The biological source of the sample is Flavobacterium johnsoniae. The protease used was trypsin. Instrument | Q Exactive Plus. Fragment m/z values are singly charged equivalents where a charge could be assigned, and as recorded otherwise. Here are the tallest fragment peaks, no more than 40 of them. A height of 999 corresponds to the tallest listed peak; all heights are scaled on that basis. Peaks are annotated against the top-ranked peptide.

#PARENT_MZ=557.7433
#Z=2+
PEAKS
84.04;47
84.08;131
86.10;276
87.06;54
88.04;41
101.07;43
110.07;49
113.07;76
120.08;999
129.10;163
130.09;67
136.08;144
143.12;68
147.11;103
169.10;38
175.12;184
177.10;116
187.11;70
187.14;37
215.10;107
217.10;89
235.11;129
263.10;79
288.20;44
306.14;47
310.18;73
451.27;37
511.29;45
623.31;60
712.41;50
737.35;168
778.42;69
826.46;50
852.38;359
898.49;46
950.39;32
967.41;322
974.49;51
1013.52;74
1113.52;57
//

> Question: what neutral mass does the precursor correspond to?
1113.472 Da, calculated as (m/z − 1.00728) × 2.

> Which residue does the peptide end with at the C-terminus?
R, that is, arginine.

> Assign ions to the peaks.
imm L/I 86.10, imm N 87.06, imm D 88.04, imm F 120.08, imm Y 136.08, y1 175.12, a2 235.11, b2 263.10, y2 288.20, y3 451.27, y4 623.31, y5 737.35, y6 852.38, y7-17 950.39, y7 967.41

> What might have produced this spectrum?
1) FDDND[Carbamidomethyl]YLR - 0.90

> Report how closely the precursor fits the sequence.
Compared with the calculated m/z (557.7436), the error amounts to -0.6 ppm.